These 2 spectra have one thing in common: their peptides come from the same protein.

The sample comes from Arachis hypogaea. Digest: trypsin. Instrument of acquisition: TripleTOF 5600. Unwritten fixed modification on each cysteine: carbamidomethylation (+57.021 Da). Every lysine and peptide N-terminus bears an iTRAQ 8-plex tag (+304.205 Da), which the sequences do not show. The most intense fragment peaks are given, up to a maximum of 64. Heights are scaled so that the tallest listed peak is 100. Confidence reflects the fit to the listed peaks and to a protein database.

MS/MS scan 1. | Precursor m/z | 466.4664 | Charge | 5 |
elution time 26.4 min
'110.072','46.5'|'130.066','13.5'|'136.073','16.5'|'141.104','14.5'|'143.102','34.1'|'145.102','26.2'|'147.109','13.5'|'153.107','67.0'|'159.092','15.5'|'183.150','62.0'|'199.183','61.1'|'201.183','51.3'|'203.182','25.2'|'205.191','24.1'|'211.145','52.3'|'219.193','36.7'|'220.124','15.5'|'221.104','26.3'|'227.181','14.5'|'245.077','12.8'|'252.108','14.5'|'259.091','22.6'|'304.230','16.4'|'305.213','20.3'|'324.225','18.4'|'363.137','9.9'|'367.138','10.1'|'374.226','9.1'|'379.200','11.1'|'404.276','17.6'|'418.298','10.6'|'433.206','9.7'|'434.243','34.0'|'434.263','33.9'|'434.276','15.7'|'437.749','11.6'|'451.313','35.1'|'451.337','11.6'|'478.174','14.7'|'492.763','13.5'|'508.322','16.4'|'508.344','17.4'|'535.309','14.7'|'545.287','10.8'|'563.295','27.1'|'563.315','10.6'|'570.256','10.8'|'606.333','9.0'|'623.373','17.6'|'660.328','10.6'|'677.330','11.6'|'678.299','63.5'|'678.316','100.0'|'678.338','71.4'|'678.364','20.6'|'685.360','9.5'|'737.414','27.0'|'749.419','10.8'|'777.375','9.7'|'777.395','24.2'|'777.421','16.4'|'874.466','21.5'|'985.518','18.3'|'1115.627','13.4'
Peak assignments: y1 (451.31), y2 (508.34), y3 (623.37), y4 (737.41), y5 (874.47), y7 (1115.63), b1 (434.26), b2 (563.30), b3 (678.32), b4 (777.40), y3-17 (606.33), y6-17 (985.52), y6-18^2 (492.76), b2-18 (545.29), a2 (535.31), internal HND (367.14), imm. H (110.07), intact tag (305.21)
Possible identities:
#1 EEDVPLIIIQHNDGK: very high, 99%

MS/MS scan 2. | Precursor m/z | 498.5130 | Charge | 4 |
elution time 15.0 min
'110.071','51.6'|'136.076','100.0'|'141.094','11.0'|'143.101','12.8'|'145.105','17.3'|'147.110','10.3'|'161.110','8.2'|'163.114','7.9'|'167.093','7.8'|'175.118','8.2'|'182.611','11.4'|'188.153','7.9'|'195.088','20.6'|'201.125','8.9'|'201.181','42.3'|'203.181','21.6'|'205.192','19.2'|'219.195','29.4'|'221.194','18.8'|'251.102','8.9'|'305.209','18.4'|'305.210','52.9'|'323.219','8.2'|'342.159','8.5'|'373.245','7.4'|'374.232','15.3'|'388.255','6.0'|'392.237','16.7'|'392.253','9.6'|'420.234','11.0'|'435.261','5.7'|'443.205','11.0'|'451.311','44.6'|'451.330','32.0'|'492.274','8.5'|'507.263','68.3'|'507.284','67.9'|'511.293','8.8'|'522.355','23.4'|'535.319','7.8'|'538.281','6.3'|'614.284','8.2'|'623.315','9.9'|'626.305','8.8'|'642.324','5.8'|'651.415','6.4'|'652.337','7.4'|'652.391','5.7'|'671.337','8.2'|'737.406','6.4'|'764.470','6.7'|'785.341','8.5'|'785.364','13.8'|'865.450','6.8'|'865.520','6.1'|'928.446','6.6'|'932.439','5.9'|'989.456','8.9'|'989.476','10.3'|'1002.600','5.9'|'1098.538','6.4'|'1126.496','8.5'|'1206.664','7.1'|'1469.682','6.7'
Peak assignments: y1 (451.31), y2 (522.36), y4 (764.47), y5 (865.52), y6 (1002.60), y8 (1206.66), b2 (507.26), b4 (785.36), b5 (932.44), b6 (989.46), b7 (1126.50), b8^2 (614.28), b10 (1469.68), y4-17^2 (374.23), b3-18 (652.34), internal FGHT (443.21), imm. H (110.07), imm. Y (136.08), intact tag (305.21)
Possible identities:
#1 SDYDFGHTLEAK: very high, 99%

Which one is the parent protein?
Protein disulfide-isomerase (Ahy_A07g033739, A0A445C9Y8).

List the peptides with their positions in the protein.
SDYDFGHTLEAK (192-203), EEDVPLIIIQHNDGK (325-339).

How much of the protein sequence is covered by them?
Residues covered: 27; residues in the protein: 509; coverage: 5%.